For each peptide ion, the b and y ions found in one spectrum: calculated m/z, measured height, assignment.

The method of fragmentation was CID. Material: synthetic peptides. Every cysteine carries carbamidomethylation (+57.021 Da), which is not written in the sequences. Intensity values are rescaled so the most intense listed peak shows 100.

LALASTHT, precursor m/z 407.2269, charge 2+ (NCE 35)
185.128	39 "b2"
257.124	2 "y2"
298.213	17 "b3"
315.166	22 "y6²⁺"
347.698	5 "b7²⁺"
350.685	1 "y7²⁺"
358.172	6 "y3"
369.250	15 "b4"
445.204	28 "y4"
456.282	2 "b5"
516.241	41 "y5"
629.325	100 "y6"
694.388	4 "b7"
700.362	9 "y7"

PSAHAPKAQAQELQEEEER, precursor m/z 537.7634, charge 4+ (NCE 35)
175.119	4 "y1"
304.162	7 "y2"
346.148	7 "y5²⁺"
363.193	7 "b11³⁺"
406.207	33 "b12³⁺"
410.178	19 "y6²⁺"
433.204	18 "y3"
444.738	100 "b9²⁺"
466.720	9 "y7²⁺"
480.257	12 "b10²⁺"
529.925	65 "y13³⁺"
544.286	9 "b11²⁺"
562.247	28 "y4"
572.616	32 "b16³⁺"
608.807	39 "b12²⁺"
615.631	5 "b17³⁺"
658.645	7 "b18³⁺"
665.349	68 "b13²⁺"
691.289	61 "y5"
729.378	39 "b14²⁺"
730.337	9 "y12²⁺"
793.900	7 "b15²⁺"
794.384	7 "y13²⁺"
819.348	30 "y6"

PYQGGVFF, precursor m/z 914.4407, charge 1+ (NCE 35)
261.123	2 "b2"
313.155	2 "y2"
389.182	55 "b3"
446.203	8 "b4"
503.225	12 "b5"
602.293	84 "b6"
654.325	18 "y6"
749.362	100 "b7"
817.388	5 "y7"

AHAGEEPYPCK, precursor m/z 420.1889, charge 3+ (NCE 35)
202.602	6 "y3²⁺"
233.606	3 "b5²⁺"
280.140	3 "b3"
284.133	4 "y4²⁺"
298.127	31 "b6²⁺"
332.660	100 "y5²⁺"
346.654	23 "b7²⁺"
397.181	2 "y6²⁺"
404.196	65 "y3"
428.185	16 "b8²⁺"
466.204	7 "b5"
556.727	4 "b10²⁺"
567.260	5 "y4"
595.247	42 "b6"
664.312	19 "y5"
692.300	6 "b7"
855.363	1 "b8"

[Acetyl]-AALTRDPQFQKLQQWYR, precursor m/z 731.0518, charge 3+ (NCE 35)
298.176	1 "b3"
326.664	3 "y4²⁺"
338.182	3 "y2"
384.206	2 "b7²⁺"
390.693	3 "y5²⁺"
399.224	1 "b4"
448.235	8 "b8²⁺"
511.283	6 "y7²⁺"
521.769	3 "b9²⁺"
524.262	4 "y3"
555.325	2 "b5"
575.312	4 "y8²⁺"
585.799	3 "b10²⁺"
648.846	9 "y9²⁺"
652.320	14 "y4"
670.352	72 "b6"
706.388	11 "b12²⁺"
712.875	24 "y10²⁺"
761.402	100 "y11²⁺"
767.405	2 "b7"
770.418	3 "b13²⁺"
780.379	11 "y5"
818.915	5 "y12²⁺"
834.447	2 "b14²⁺"
893.463	25 "y6"
895.463	17 "b8"
896.966	9 "y13²⁺"
927.487	1 "b15²⁺"
947.490	13 "y14²⁺"
1004.032	3 "y15²⁺"
1009.018	2 "b16²⁺"
1021.558	10 "y7"
1039.550	3 "y16²⁺"
1042.532	6 "b9"
1149.616	3 "y8"
1170.590	8 "b10"
1296.685	3 "y9"
1298.685	2 "b11"

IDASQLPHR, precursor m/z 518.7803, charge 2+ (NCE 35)
175.119	8 "y1"
229.118	13 "b2"
261.661	5 "y4²⁺"
300.155	6 "b3"
312.178	5 "y2"
325.690	1 "y5²⁺"
369.206	7 "y6²⁺"
387.187	5 "b4"
404.725	52 "y7²⁺"
409.231	100 "y3"
462.238	24 "y8²⁺"
522.315	3 "y4"
628.330	17 "b6"
650.373	17 "y5"
737.405	20 "y6"
808.442	24 "y7"
862.442	10 "b8"
923.469	8 "y8"

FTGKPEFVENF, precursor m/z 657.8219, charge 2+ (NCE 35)
249.123	9 "b2"
280.129	16 "y2"
306.145	1 "b3"
409.172	19 "y3"
434.240	12 "b4"
453.740	2 "b8²⁺"
505.253	2 "y8²⁺"
508.240	34 "y4"
518.261	11 "b9²⁺"
531.293	6 "b5"
533.764	9 "y9²⁺"
575.282	100 "b10²⁺"
584.288	13 "y10²⁺"
784.351	1 "y6"
807.404	19 "b7"
881.404	23 "y7"
906.472	64 "b8"
1035.515	53 "b9"
1066.520	21 "y9"
1149.557	6 "b10"
1167.568	3 "y10"

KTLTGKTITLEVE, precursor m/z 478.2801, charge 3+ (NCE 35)
148.060	11 "y1"
247.129	10 "y2"
343.234	3 "b3"
376.171	2 "y3"
422.269	7 "b8²⁺"
444.282	2 "b4"
466.769	3 "y8²⁺"
529.334	11 "b10²⁺"
590.303	2 "y5"
593.856	41 "b11²⁺"
629.398	2 "b6"
643.390	100 "b12²⁺"

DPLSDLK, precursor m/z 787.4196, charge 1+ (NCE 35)
260.197	2 "y2"
326.171	2 "b3"
375.224	2 "y3"
413.203	4 "b4"
462.256	4 "y4"
528.230	6 "b5"
575.340	4 "y5"
641.314	13 "b6"
672.393	100 "y6"